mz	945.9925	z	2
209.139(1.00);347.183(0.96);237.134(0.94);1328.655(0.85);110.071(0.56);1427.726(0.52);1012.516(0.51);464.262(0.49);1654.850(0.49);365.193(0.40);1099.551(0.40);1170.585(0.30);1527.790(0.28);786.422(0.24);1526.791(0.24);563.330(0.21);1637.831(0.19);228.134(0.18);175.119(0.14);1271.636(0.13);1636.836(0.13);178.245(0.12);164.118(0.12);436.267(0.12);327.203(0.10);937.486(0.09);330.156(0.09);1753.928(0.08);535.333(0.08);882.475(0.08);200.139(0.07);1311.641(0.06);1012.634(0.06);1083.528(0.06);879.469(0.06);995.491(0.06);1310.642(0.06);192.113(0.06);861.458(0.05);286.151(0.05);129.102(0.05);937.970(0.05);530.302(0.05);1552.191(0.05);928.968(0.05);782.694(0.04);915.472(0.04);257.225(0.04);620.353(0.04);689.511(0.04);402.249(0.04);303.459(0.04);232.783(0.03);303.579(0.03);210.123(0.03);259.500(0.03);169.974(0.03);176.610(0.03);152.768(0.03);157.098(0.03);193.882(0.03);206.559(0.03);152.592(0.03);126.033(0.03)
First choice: HVQVVGTASPEGGAALNQR, 99%
Modifications: none
Molecular formula: C79H131N27O27
Precursor mass error: -0.2 ppm
Intensity explained: 89%
Bonds covered: 13 of 18
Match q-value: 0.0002
Observed mass: 1889.970 Da
Termini: one end was not made by the enzyme
Assigned peaks:
209.139	a2
347.183	b3-H2O
237.134	b2
1328.655	y14
110.071	immonium H
1427.726	y15
1012.516	y10
464.262	b4
1654.850	y17
365.193	b3
1099.551	y11
1170.585	y12
1527.790	y16 M+1
786.422	y8
1526.791	y16
563.330	b5
1637.831	y17-NH3
228.134	int(VQ)
175.119	y1
1271.636	y13
1636.836	y17-H2O
436.267	a4
327.203	int(VQV)
937.486	p-NH3^2+
1753.928	y18
535.333	a5
200.139	int(VQ-CO)
1311.641	y14-NH3
879.469	b9
995.491	y10-NH3
1310.642	y14-H2O
861.458	b9-H2O
286.151	y2-NH3
129.102	int(VG-CO)
530.302	y4
915.472	y9
620.353	b6
157.098	int(VG)

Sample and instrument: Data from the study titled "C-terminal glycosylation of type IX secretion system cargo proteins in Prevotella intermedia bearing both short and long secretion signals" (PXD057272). The specimen is from Prevotella intermedia ATCC 25611 = DSM 20706. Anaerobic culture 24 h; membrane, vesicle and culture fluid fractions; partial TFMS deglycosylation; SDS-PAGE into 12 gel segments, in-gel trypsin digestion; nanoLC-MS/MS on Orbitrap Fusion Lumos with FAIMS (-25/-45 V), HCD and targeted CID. Sample details: strain: ATCC 25611; medium: brain-heart infusion and tryptic soy broth with hemin, vitamin K and cysteine; time: 24 h growth. The peptides result from digestion with trypsin. MS used: Orbitrap Fusion Lumos.